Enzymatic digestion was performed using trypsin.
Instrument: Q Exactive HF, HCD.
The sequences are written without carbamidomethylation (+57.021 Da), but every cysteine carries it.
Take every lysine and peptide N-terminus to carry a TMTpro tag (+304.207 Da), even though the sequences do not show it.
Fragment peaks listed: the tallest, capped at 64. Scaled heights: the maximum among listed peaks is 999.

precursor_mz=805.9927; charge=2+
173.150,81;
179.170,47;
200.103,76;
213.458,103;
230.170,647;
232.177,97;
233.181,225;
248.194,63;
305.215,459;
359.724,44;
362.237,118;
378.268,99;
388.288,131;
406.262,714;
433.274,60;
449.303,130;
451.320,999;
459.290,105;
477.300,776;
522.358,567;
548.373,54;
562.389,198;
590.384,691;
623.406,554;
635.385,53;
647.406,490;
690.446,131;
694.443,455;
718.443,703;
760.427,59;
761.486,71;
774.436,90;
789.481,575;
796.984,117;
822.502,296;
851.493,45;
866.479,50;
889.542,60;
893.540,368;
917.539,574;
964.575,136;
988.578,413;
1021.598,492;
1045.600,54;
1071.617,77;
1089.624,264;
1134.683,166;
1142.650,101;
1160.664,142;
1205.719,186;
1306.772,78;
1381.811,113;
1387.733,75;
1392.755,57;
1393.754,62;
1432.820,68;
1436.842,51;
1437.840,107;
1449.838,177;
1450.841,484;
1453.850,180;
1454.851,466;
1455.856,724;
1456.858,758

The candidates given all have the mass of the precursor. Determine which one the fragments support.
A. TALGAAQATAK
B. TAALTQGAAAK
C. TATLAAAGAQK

A (TALGAAQATAK).

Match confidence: 99%
Fragment annotation:
| m/z | ion |
|---|---|
| 200.103 | internal AQ |
| 305.215 | tag ion |
| 378.268 | a1 |
| 406.262 | b1 |
| 449.303 | a2 |
| 451.320 | y1 |
| 459.290 | b2-H2O |
| 477.300 | b2 |
| 522.358 | y2 |
| 562.389 | a3 |
| 590.384 | b3 |
| 623.406 | y3 |
| 647.406 | b4 |
| 690.446 | a5 |
| 694.443 | y4 |
| 718.443 | b5 |
| 761.486 | a6 |
| 789.481 | b6 |
| 796.984 | prec-H2O 2+ |
| 822.502 | y5 |
| 889.542 | a7 |
| 893.540 | y6 |
| 917.539 | b7 |
| 964.575 | y7 |
| 988.578 | b8 |
| 1021.598 | y8 |
| 1071.617 | b9-H2O |
| 1089.624 | b9 |
| 1134.683 | y9 |
| 1142.650 | b10-H2O |
| 1160.664 | b10 |
| 1205.719 | y10 |